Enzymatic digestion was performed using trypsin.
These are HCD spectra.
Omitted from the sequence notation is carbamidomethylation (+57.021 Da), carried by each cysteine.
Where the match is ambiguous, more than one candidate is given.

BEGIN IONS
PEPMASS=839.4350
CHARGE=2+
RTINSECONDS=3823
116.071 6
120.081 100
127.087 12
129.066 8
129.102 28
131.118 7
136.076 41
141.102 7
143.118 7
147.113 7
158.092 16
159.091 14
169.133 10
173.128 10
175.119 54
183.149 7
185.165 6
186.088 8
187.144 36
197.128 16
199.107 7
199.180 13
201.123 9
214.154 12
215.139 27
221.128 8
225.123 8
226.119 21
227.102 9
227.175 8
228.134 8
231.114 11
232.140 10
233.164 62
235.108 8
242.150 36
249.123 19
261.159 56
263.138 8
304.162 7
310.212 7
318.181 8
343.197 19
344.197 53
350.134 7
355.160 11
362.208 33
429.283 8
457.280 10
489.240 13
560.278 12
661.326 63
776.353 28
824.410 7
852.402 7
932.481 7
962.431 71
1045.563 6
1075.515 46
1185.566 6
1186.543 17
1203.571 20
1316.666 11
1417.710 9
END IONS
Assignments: y1 +R (175.119); y2 +E (304.162); y4 +GQ (489.240); y5 +A (560.278); y6 +T (661.326); y7 +D (776.353); y8 +W (962.431); y9 +I (1075.515); y10 +Q (1203.571); y11 +L (1316.666); y12 +T (1417.710); b2 +LF (261.159); b3 +T (362.208); y1-NH3 (158.092); y10-H2O (1185.566); y10-NH3 (1186.543); b3-H2O (344.197); b4-H2O (457.280); a2 (233.164); AG internal (129.066); GQ internal (186.088); TL-CO internal (187.144); TL-H2O internal (197.128); LQ-CO internal (214.154); TL internal (215.139); FT-CO internal (221.128); FT-H2O internal (231.114); LQ internal (242.150); FT internal (249.123); TLQ internal (343.197); imm(F) (120.081); imm(W) (159.091)
Interpretation: LFTLQIWDTAGQER
Match probability: 75%
Other contenders: IFTLQIWDTAGQER (25%)
The I/L forms fit the peaks equally well.
Observed mass: 1676.855 Da